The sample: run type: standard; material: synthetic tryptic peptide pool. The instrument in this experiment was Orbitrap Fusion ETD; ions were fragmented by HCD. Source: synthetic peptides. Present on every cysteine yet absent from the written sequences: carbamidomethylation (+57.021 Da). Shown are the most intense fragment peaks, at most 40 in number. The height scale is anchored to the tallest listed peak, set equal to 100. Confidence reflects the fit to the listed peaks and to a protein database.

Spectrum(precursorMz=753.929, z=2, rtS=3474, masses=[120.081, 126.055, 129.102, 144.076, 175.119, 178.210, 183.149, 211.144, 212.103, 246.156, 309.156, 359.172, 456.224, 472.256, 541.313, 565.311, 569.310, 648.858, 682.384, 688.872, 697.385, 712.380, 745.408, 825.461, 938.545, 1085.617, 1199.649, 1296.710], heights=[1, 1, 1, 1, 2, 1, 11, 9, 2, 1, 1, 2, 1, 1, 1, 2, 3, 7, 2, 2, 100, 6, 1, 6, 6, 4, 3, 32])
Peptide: IPPNFLLFNLYR
P(correct): 99%
Runners-up: n/a
Molecular formula: C75H111N17O16; Monoisotopic mass: 1505.8395 Da; Intensity explained: 97%; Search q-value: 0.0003; Order not fixed by the main ion series: N9-Y11
Peaks accounted for: y11++ 697.385; y10+ 1296.710; a2+ 183.149; b2+ 211.144; y10++ 648.858; y6+ 825.461; y7+ 938.545; y5+ 712.380; y8+ 1085.617; y9+ 1199.649; b5+ 569.310; y11-NH3++ 688.872; y1+ 175.119; int. PN 212.103; y4+ 565.311; b6+ 682.384; int. PNF 359.172; int. PPNF 456.224; prec-NH3++ 745.408; int. PPN 309.156; immonium F 120.081; a5+ 541.313; int. PNFL 472.256